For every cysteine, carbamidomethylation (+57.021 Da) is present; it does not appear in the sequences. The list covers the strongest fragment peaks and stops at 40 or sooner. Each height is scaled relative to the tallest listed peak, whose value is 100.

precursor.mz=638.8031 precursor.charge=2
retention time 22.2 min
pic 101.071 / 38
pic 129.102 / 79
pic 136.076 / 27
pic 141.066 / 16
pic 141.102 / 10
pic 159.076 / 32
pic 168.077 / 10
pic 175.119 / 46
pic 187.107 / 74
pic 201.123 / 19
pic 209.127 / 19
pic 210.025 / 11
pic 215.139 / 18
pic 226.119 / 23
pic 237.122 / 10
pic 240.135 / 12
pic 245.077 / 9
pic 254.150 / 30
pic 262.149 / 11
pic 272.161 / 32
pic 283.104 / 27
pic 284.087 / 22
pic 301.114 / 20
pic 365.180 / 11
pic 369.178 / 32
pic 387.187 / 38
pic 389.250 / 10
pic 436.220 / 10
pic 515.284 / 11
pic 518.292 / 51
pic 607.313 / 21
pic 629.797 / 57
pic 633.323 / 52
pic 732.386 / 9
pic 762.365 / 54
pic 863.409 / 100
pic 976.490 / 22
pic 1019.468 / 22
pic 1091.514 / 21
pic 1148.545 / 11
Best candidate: QGDITEDETIR
How sure: 0.99
Could also be: -
Modified residues: none; Molecular formula: C51H85N15O23; Error: -2.1 ppm; Matched intensity: 54%; Cleavages seen: 9 of 10; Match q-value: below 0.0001; Source protein: Vacuolar protein-sorting-associated protein 36 (VPS36, Q86VN1); Residues the ladder does not order: T9-I10
Fragment annotation:
a1	101.07
b2-H2O	168.08
y1	175.12
IT internal	215.14
ED internal	245.08
b3-H2O	283.10
b3-NH3	284.09
b3	301.11
GDIT internal	387.19
y3	389.25
y4	518.29
precursor-H2O^2	629.80
y5	633.32
y6	762.37
y7	863.41
y8	976.49
y9	1091.51
y10	1148.55

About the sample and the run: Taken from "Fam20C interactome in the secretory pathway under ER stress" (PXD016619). The sample was obtained from Homo sapiens. The proteins had been digested by trypsin. Fragment spectra were generated by HCD and measured on Q Exactive.